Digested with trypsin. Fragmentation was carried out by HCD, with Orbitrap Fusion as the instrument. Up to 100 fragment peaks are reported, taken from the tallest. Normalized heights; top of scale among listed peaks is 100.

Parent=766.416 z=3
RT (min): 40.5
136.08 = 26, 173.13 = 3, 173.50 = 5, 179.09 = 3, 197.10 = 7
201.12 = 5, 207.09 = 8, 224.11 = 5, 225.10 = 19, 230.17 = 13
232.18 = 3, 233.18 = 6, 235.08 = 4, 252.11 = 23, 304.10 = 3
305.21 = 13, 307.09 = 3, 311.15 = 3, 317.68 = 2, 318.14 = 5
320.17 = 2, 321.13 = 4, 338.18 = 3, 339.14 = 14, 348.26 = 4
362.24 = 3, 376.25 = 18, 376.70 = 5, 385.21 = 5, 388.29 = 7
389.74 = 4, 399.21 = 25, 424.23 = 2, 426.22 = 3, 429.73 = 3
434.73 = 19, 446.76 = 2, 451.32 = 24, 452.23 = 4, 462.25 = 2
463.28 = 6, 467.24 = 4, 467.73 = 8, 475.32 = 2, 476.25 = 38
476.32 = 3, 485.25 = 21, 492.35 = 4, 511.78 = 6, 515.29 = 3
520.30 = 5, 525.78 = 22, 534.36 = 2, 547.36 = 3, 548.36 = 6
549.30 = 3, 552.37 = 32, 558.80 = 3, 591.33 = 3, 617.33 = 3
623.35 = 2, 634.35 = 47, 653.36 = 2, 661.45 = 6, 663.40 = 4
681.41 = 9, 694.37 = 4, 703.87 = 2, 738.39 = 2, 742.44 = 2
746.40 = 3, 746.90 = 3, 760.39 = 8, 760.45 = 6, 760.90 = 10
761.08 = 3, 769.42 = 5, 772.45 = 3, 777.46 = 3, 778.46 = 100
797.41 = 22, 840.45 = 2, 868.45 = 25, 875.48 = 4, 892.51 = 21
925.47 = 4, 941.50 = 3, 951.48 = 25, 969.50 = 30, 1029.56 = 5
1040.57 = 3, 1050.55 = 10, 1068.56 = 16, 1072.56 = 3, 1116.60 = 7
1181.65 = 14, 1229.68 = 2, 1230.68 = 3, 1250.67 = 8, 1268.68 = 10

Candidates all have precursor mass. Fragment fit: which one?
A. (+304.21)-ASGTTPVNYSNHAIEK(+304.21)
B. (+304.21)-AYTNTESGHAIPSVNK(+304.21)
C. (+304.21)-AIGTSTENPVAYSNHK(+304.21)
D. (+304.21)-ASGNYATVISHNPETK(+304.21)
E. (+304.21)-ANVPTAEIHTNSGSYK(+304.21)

(+304.21)-ASGNYATVISHNPETK(+304.21) (D).

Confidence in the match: 0.99
Matched peaks:
- y4, 778.46
- b4, 634.35
- y2, 552.37
- b7, 969.50
- imm Y, 136.08
- b6, 868.45
- b7-H2O, 951.48
- y1, 451.32
- internal-HN, 252.11
- b5, 797.41
- y5, 892.51
- internal-SH, 225.10
- b1, 376.25
- b8, 1068.56
- internal-SHN, 339.14
- b9, 1181.65
- tag ion, 305.21
- b8-H2O, 1050.55
- b12(2+) isotope, 760.90
- b10, 1268.68
- y3, 681.41
- internal-SH-H2O, 207.09
- b12(2+), 760.39
- b10-H2O, 1250.67
- y7, 1116.60
- internal-SH-CO, 197.10
- y4-H2O, 760.45
- b2, 463.28
- a5, 769.42
- internal-TV, 201.12
- b3, 520.30
- y6, 1029.56
- internal-HN-CO, 224.11
- y5-NH3, 875.48
- y3-H2O, 663.40
- b11-H2O(2+), 694.37
- internal-SHN-H2O, 321.13
- internal-ISHN, 452.23
- y4(2+), 389.74
- a1, 348.26
- internal-TV-CO, 173.13
- y7(2+), 558.80
- a7, 941.50
- y6(2+), 515.29
- y8 isotope, 1230.68
- a8, 1040.57
- internal-ISH, 338.18
- y5(2+), 446.76
- a6, 840.45
- y8, 1229.68
- y2-H2O, 534.36
- internal-ISH-H2O, 320.17